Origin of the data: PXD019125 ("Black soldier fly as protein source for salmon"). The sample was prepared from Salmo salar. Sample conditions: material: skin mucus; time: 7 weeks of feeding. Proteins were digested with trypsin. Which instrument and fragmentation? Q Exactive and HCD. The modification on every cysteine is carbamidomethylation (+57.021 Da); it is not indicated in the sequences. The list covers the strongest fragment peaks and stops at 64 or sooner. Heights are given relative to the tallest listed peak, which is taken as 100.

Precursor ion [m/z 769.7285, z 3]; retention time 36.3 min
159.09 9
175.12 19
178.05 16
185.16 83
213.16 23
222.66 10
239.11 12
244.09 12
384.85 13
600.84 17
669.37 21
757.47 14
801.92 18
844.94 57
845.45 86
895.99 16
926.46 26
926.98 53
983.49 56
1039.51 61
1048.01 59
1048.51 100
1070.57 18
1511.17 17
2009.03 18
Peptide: IVENYSYTHLSAGDLLRAER
Est. probability: 90%
Modified residues: none; Chemical formula: C101H159N29O33; Protein: UMP-CMP kinase (cmpk, A0A1S3LWA8); Location: 46-65; Measured neutral mass: 2306.164 Da; Stretches of unproven order: I1-V2, S6-T8, L10-D14, L15-E19
Ion assignments: {"175.12": "y1", "757.47": "y6", "600.84": "y11^2", "669.37": "y12^2", "844.94": "y15^2", "926.46": "y16^2", "983.49": "y17^2", "1048.01": "y18^2", "213.16": "b2", "1070.57": "y10-17", "1039.51": "y18-17^2", "185.16": "a2", "239.11": "internal TH", "244.09": "internal EN", "845.45": "y15^2 M+1", "1048.51": "y18^2 M+1"}